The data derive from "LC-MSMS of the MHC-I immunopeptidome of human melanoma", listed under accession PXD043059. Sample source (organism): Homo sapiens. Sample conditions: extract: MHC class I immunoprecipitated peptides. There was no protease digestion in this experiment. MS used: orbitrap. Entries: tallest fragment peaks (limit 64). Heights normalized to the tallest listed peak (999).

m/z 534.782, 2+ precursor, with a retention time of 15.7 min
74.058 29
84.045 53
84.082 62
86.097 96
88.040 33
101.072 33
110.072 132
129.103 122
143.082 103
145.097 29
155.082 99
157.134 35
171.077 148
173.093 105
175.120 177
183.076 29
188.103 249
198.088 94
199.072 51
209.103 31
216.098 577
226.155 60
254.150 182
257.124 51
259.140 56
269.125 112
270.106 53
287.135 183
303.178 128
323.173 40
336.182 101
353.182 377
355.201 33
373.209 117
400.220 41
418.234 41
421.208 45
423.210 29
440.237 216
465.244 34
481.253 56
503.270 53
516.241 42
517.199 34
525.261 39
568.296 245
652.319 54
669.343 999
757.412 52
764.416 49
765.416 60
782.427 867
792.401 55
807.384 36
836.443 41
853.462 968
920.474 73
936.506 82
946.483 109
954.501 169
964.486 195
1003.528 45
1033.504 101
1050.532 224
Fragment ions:
ion	m/z
immonium Q-NH3	84.045
immonium L/I	86.097
immonium Q	101.072
immonium H	110.072
internal TA-CO	145.097
internal TA-H2O	155.082
internal TA	173.093
y1	175.120
a2	188.103
b2-H2O	198.088
b2-NH3	199.072
b2	216.098
a3	259.140
b3-H2O	269.125
b3-NH3	270.106
b3	287.135
y2	303.178
b4	400.220
y7-H2O++	418.234
y3-NH3	423.210
y3	440.237
y4	568.296
y5-NH3	652.319
y5	669.343
y6-H2O	764.416
y6	782.427
y7-NH3	836.443
y7	853.462
y8-H2O	936.506
Top hit: NTALTQHQR
How sure: 99%
Modified residues: none
Elemental formula: C43H73N17O15
Theoretical neutral mass: 1067.5472 Da
Matched intensity: 66%
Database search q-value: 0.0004
Order taken from the database: N1-T2